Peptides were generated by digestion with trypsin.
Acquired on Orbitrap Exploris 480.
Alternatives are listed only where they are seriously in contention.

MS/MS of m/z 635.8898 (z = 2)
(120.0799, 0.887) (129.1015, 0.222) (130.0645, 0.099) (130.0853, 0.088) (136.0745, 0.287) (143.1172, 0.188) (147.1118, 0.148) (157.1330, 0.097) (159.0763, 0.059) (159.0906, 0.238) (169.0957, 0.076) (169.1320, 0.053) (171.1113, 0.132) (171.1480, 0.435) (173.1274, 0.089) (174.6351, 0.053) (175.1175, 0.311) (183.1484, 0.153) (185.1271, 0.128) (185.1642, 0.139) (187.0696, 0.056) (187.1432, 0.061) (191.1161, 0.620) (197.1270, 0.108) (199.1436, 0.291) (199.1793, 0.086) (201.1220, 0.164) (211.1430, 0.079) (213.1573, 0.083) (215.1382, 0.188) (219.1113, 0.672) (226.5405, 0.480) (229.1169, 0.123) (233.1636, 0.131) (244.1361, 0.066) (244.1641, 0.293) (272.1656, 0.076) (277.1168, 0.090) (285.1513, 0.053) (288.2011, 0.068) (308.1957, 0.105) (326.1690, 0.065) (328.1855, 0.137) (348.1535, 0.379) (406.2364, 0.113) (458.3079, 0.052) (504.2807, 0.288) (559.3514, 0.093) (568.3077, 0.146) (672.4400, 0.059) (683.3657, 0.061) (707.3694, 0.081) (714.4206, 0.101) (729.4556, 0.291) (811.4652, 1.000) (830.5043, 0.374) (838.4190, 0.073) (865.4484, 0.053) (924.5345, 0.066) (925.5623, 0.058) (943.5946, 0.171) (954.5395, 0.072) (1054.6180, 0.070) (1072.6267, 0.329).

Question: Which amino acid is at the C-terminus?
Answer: It is arginine (R).

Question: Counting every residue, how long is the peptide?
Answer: Length: 12 residues.

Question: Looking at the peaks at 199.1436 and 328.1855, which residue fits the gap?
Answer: The gap comes to 129.0419. The residue that fits is glutamate (E), residue mass 129.0426.

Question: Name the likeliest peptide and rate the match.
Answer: VVELTGLTGILR 0.99

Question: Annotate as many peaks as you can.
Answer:
| m/z | ion |
|---|---|
| 171.1480 | a2 |
| 175.1175 | y1 |
| 199.1436 | b2 |
| 288.2011 | y2 |
| 328.1855 | b3 |
| 458.3079 | y4 |
| 559.3514 | y5 |
| 672.4400 | y6 |
| 729.4556 | y7 |
| 830.5043 | y8 |
| 925.5623 | y9-H2O |
| 943.5946 | y9 |
| 1054.6180 | y10-H2O |
| 1072.6267 | y10 |

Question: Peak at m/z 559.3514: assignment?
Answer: m/z 559.3514 = y5; the last 5 residues (TGILR), charge 1+.

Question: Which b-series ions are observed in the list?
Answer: b2 and b3.